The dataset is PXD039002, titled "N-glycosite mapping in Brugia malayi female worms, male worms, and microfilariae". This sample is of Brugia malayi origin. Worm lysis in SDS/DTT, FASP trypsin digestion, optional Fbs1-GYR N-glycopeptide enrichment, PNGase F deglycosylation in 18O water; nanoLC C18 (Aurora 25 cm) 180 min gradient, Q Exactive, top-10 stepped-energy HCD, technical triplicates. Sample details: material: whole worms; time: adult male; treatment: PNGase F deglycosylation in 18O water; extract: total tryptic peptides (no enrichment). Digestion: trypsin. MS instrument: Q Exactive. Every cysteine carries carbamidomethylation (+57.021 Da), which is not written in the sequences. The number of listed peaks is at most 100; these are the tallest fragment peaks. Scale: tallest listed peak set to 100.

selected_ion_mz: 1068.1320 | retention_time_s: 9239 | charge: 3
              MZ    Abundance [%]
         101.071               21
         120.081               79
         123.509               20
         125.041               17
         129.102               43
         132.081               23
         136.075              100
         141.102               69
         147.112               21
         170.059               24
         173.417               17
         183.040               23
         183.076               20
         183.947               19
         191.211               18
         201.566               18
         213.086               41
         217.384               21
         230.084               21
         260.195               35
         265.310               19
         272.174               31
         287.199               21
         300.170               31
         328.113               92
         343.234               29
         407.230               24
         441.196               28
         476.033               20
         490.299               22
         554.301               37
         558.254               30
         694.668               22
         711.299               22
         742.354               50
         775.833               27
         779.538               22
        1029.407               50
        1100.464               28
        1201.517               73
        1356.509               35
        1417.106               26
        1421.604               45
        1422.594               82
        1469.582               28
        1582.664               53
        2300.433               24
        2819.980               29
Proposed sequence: LWEEDSGPDPDDLLAQGYTDDQGMFM[Oxidation]LK, probability 99%
Chemical formula: C139H204N32O51S2; Precursor mass error: -1.7 ppm; Intensity explained: 63%; Bond coverage: 14 of 27; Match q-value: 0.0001; Measured neutral mass: 3201.374 Da; Residues whose order the peaks leave open: L1-W2, D5-D9, P10-D12, A15-Q16, G17-Y18, D20-Q22, G23-M24
What each peak is:
  101.07 Q immonium
  120.08 F immonium
  129.10 y1-H2O
  136.08 Y immonium
  147.11 y1
  213.09 int(PD)
  260.20 y2
  272.17 a2
  300.17 b2
  328.11 int(DPD)
  343.23 y3-CH4SO
  407.23 y3
  441.20 int(PDDL)
  490.30 y4-CH4SO
  554.30 y4
  558.25 b4
  711.30 y12^2
  742.35 y6
  1029.41 b9
  1100.46 y9
  1201.52 y10
  1356.51 b12
  1421.60 y12
  1469.58 b13
  1582.66 b14